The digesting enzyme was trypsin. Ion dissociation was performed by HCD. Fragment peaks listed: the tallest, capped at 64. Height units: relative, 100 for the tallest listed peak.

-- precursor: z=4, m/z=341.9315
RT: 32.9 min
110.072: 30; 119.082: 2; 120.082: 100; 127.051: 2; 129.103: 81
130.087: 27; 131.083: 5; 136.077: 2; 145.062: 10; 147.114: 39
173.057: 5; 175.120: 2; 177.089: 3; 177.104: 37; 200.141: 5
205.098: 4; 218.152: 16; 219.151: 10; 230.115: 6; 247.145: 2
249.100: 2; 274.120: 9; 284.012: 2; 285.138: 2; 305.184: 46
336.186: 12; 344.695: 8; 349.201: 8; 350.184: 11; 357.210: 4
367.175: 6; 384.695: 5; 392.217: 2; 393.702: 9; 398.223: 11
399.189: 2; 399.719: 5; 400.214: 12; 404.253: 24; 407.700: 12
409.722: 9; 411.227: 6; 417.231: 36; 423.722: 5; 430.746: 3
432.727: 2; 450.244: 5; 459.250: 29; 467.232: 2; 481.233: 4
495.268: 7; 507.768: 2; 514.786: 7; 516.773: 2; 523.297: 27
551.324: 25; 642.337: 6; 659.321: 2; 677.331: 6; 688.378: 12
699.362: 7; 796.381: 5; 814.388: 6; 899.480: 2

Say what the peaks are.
{"147.114": "y_1 +K", "218.152": "y_2 +A", "305.184": "y_3 +S", "404.253": "y_4 +V", "551.324": "y_5 +F", "688.378": "y_6 +H", "344.695": "y_6^2", "459.250": "y_8^2 +TQ", "523.297": "y_9^2 +K", "349.201": "y_9^3", "398.223": "y_10^3 +F", "417.231": "y_11^3 +G", "173.057": "b_2 +N[Deamidated]G", "677.331": "b_6", "814.388": "b_7 +H", "407.700": "b_7^2", "481.233": "b_8^2 +F", "129.103": "y_1-H2O", "130.087": "y_1-NH3", "200.141": "y_2-H2O", "399.719": "y_7-H2O^2", "400.214": "y_7-NH3^2", "899.480": "y_8-H2O", "450.244": "y_8-H2O^2", "514.786": "y_9-NH3^2", "659.321": "b_6-H2O", "796.381": "b_7-H2O", "399.189": "b_7-NH3^2", "145.062": "a_2", "177.104": "internal GF-CO", "205.098": "internal GF", "219.151": "internal FV-CO", "230.115": "internal TQ", "247.145": "internal FV", "285.138": "internal HF", "367.175": "internal TQH", "495.268": "internal KTQH", "110.072": "Imm-H", "120.082": "Imm-F"}

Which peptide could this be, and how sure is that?
  N[Deamidated]GFKTQHFVSAK - 99%

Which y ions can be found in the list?
y1, y2, y3, y4, y5, y6, y8, y9, y10 and y11.

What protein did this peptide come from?
Tissue alpha-L-fucosidase (FUCA1, P04066), residues 199 to 210.

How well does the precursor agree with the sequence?
That is an error of +6.2 ppm, since the calculated m/z is 341.9294.